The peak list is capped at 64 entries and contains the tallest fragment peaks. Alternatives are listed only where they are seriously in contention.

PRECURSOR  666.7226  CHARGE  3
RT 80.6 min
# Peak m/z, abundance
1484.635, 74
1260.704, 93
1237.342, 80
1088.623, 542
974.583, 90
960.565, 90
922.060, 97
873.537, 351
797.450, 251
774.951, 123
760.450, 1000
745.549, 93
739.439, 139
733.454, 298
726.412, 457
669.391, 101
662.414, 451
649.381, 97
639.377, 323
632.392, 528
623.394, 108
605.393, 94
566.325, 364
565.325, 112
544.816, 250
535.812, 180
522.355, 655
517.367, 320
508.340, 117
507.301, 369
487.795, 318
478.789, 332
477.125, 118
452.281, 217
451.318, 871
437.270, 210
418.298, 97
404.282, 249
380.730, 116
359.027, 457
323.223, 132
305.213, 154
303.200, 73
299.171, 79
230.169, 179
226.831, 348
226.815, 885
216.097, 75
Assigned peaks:
y1+	451.318
y2+	522.355
y3+	669.391
y4+	726.412
y5+	797.450
b1+	404.282
b2+	517.367
b3+	632.392
b4+	760.450
b5+	873.537
b6+	974.583
b8+	1088.623
y3-CH4SO+	605.393
y4-CH4SO+	662.414
y5-CH4SO+	733.454
TGG internal	216.097
GGLA internal	299.171
tag ion	305.213
Candidates:
1) [TMTpro]-VIN[Deamidated]QLTGGLAGM[Oxidation]AK[TMTpro]	0.98
PTMs: a TMTpro tag on the N-terminus, deamidation on N3, oxidation on M12 and a TMTpro tag on K14 | Elemental formula: C75[13C]14H154N18[15N]4O26S | Monoisotopic mass: 1997.1476 Da | Mass error: -0.8 ppm | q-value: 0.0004 | Precursor neutral mass: 1997.146 Da | Stretches of unproven order: none

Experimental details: Digestion protease: trypsin. Source instrument: Orbitrap Fusion Lumos.